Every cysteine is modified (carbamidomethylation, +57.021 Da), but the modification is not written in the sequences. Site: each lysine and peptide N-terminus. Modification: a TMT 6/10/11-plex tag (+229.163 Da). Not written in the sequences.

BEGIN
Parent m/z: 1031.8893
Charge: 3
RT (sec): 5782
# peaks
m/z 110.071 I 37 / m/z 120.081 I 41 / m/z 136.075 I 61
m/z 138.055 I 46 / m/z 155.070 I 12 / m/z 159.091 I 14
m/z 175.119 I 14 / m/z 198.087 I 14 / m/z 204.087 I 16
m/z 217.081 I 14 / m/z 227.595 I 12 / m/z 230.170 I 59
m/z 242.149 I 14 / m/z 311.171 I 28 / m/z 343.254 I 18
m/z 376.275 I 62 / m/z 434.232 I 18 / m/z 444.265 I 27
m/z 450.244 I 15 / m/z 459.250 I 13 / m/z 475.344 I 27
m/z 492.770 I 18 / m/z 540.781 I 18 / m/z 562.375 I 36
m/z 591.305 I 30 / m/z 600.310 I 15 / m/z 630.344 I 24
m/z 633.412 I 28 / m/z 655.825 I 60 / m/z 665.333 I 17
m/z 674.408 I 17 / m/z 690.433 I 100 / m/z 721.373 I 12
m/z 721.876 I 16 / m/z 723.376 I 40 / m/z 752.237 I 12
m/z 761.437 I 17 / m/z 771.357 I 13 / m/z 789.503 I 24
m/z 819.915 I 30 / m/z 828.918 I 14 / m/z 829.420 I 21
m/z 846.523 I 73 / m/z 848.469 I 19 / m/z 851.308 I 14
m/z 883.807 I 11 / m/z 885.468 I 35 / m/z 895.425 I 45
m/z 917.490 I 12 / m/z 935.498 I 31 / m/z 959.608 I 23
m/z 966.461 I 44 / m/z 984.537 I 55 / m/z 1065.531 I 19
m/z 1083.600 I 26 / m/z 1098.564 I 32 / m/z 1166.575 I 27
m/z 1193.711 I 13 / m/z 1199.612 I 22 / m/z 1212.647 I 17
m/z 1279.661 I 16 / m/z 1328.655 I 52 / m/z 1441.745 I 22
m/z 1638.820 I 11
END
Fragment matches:
376.275,y1 +K
475.344,y2 +V
562.375,y3 +S
633.412,y4 +A
690.433,y5 +G
789.503,y6 +V
846.523,y7 +G
959.608,y8 +L
1193.711,y10 +YA
343.254,b1 +L
674.408,b4 +PSF
761.437,b5 +S
848.469,b6 +S
935.498,b7 +S
1098.564,b8 +Y
1199.612,b9 +T
1328.655,b10 +E
1441.745,b11 +L
917.490,b7-H2O
1638.820,b13-H2O
242.149,internal LQ
120.081,imm(F)
136.075,imm(Y)
230.170,intact tag
Match: LPSFSSSYTELQSIMYALGVGASVK [99%]
Modifications: only the fixed ones
Chemical formula: C135[13C]8H227N29[15N]2O42S
Theoretical neutral mass: 3092.6510 Da
Precursor error: -1.6 ppm
Intensity explained: 47%
Bond coverage: 18 of 24
Neutral mass: 3092.646 Da

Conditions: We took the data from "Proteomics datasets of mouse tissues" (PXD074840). Origin (species): Mus musculus. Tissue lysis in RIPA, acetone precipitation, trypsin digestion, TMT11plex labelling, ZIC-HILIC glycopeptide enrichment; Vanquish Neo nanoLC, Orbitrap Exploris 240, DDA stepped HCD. Conditions of this sample: strain: C57BL/6N; sex: male and female mixed in TMT set. The sample was digested using trypsin. Mass spectrometer: Orbitrap Exploris 240. Fragmentation method: HCD.